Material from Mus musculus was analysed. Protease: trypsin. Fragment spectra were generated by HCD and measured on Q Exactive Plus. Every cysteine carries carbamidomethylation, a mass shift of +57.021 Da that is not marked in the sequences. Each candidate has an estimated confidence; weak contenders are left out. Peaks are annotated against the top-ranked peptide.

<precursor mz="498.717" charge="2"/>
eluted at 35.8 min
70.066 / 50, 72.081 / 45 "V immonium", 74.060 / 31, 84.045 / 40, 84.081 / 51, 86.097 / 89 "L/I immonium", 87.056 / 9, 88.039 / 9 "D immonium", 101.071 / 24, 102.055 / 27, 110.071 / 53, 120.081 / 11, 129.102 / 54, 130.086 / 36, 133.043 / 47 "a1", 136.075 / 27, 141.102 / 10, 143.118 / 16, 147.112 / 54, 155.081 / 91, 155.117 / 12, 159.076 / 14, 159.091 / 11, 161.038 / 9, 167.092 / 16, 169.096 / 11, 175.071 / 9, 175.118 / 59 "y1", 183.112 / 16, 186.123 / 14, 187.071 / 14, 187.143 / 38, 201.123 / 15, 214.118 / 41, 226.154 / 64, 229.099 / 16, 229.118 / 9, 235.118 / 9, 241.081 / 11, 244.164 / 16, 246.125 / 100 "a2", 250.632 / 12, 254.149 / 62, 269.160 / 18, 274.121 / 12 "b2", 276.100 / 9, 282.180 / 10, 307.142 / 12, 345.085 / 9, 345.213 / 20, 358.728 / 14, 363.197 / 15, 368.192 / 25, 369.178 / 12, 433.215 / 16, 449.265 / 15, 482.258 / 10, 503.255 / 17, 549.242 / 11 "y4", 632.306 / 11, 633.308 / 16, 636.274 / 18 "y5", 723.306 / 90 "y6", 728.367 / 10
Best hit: CLSSCVDR - 0.70; else none of these - 0.30
Observed mass: 995.419 Da